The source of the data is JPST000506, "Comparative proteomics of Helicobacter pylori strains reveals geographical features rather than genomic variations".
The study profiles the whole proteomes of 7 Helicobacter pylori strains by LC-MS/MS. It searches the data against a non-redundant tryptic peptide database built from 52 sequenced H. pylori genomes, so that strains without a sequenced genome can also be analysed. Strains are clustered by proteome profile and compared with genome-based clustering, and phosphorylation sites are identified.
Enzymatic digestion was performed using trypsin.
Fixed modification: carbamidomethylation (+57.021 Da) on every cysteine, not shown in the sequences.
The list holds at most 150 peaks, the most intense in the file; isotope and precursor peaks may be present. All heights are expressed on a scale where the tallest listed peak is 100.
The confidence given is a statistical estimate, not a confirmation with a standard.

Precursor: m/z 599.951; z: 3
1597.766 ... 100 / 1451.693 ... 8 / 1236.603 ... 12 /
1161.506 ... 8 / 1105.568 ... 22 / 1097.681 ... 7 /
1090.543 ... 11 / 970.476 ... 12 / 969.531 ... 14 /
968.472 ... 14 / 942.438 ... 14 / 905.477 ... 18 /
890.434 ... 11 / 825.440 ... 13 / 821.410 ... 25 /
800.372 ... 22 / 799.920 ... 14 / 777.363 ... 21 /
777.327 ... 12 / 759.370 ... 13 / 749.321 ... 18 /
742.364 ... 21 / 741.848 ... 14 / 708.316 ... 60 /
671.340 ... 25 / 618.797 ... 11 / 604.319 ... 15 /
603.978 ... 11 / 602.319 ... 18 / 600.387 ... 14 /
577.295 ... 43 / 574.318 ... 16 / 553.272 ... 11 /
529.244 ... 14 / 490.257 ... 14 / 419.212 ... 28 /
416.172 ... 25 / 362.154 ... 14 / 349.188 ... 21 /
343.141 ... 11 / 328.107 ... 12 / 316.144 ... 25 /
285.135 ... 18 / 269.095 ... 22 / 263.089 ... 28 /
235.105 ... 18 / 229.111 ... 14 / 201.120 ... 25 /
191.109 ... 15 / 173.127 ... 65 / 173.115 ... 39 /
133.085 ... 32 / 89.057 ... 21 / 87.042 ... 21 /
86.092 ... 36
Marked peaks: 490.257 -> y5 | 577.295 -> y6 | 708.316 -> y7 | 821.410 -> y8 | 968.472 -> y9 | 553.272 -> y10++ | 1236.603 -> y11 | 618.797 -> y11++ | 741.848 -> y13++ | 1597.766 -> y14 | 201.120 -> b2 | 316.144 -> b3 | 1090.543 -> b9 | 173.127 -> a2 | 416.172 -> internal-MHF
Candidate: SLDFVMHFLMSASGQK (0.99)
Neutral mass: 1796.831 Da